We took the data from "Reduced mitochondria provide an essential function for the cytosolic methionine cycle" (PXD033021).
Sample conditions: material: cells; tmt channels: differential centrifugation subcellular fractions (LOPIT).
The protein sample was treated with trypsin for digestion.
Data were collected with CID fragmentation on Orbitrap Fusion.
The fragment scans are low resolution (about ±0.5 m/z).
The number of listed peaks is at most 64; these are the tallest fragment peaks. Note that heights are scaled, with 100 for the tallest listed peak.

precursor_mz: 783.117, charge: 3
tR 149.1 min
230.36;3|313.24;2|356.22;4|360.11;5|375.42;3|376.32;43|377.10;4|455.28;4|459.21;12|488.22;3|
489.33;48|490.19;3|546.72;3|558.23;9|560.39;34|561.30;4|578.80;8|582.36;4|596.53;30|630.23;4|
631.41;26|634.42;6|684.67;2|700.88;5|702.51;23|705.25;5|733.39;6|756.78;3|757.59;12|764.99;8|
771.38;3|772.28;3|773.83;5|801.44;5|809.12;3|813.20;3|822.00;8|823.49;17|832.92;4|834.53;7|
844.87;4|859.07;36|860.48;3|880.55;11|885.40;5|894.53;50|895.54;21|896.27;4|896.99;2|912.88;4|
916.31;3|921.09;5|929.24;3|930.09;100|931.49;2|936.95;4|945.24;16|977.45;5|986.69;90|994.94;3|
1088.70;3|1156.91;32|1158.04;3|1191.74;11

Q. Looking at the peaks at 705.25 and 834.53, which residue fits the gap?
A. The peaks are 129.28 apart, matching glutamate (E) with residue mass 129.04.

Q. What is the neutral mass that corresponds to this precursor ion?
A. 2346.329 Da [(m/z − 1.00728) × 3].

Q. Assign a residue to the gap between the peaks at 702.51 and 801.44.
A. The two peaks differ by 98.93; this matches valine (V), residue mass 99.07.

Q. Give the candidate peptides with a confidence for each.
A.
* DMLVVFEK(tmt)PEEVAAALK(tmt): 0.99

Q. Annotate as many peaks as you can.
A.
* 930.09 = b15++
* 986.69 = b16++
* 894.53 = b14++
* 489.33 = y2
* 376.32 = y1
* 859.07 = b13++
* 560.39 = y3
* 1156.91 = y9
* 596.53 = b8++
* 631.41 = y4
* 702.51 = y5
* 823.49 = b12++
* 945.24 = y13++
* 757.59 = y10++
* 459.21 = b4
* 1191.74 = b8
* 558.23 = b5
* 822.00 = y11++
* 578.80 = y9++
* 834.53 = b7
* 360.11 = b3
* 705.25 = b6
* 801.44 = y6
* 561.30 = y3 13C
* 490.19 = y2 13C
* 1158.04 = y9 13C

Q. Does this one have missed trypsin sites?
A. No, none.

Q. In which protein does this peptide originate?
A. Ribosome production factor 1 (PAPYR_6219, A0ABQ8UI52), residues 567 to 583.

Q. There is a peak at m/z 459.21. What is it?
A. m/z 459.21: b4, the first 4 residues (DMLV), charge 1+.